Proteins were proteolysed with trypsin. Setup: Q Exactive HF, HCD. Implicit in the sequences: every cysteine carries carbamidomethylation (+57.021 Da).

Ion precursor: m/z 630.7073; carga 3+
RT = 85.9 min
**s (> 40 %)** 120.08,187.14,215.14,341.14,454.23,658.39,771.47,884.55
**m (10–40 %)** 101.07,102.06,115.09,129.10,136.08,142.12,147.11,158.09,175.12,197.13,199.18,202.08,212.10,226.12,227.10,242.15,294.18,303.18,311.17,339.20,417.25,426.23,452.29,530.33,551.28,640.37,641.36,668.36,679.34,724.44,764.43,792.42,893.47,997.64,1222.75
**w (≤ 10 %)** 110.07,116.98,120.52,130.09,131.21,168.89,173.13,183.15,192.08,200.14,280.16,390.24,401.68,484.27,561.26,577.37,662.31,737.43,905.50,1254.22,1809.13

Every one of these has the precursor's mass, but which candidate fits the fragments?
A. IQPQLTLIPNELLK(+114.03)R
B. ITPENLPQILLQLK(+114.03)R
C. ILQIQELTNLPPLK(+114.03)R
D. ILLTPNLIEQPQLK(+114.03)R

ITPENLPQILLQLK(+114.03)R, labeled B. Matches among the b and y ions: 5 for A, 11 for B, 4 for C and 4 for D.

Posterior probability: 0.90
Fragment ions: {"y5+": 771.47, "y4+": 658.39, "y6+": 884.55, "a2+": 187.14, "b2+": 215.14, "int PENL": 454.23, "int PEN": 341.14, "y3+": 530.33, "y1+": 175.12, "y9+": 1222.75, "int PENLPQ": 679.34, "int PQ": 226.12, "immonium Q": 101.07, "y2+": 417.25, "y7+": 997.64, "int LPQ": 339.20, "b8+": 893.47, "b3-H2O+": 294.18, "y1-NH3+": 158.09, "y4-H2O+": 640.37, "int LPQI": 452.29, "y4-NH3+": 641.36, "b6+": 668.36, "b2-H2O+": 197.13, "immonium E": 102.06, "int QI": 242.15, "int PENLP": 551.28, "int PE": 227.10, "int QLK(+114.03)": 484.27}